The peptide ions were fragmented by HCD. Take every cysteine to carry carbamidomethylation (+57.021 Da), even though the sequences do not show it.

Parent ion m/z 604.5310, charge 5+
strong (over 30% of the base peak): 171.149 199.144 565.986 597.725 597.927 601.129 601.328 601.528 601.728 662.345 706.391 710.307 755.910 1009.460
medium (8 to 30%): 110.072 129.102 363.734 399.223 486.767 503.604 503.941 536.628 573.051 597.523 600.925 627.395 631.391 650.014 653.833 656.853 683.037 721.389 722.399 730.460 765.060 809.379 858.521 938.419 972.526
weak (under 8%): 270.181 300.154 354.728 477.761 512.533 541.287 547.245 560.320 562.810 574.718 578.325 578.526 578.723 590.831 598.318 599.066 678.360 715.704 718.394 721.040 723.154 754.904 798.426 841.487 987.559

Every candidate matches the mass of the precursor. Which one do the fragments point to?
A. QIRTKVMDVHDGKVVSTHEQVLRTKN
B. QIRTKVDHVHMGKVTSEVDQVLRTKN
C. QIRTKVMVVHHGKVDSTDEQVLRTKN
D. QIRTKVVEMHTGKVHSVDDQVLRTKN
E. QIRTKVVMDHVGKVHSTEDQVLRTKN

Option A: QIRTKVMDVHDGKVVSTHEQVLRTKN.

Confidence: confident, 99%
Fragment annotation: 631.391 = y(5), 730.460 = y(6), 858.521 = y(7), 987.559 = y(8), 562.810 = y(9)++, 656.853 = y(11)++, 706.391 = y(12)++, 755.910 = y(13)++, 565.986 = y(15)+++, 650.014 = y(17)+++, 683.037 = y(18)+++, 721.389 = y(19)+++, 765.060 = y(20)+++, 627.395 = b(5), 363.734 = b(6)++, 972.526 = b(8), 486.767 = b(8)++, 662.345 = b(11)++, 754.904 = b(13)++, 503.604 = b(13)+++, 536.628 = b(14)+++, 721.040 = b(19)+++, 841.487 = y(7)-NH3, 354.728 = b(6)-H2O++, 477.761 = b(8)-H2O++, 653.833 = b(11)-NH3++, 600.925 = prec-H2O^5, 601.129 = prec-NH3^5, 171.149 = int VV-CO, 199.144 = int VV, 110.072 = imm. H, 601.328 = prec-NH3^5 isotope, 601.528 = prec-NH3^5 2nd isotope, 601.728 = prec-NH3^5 3rd isotope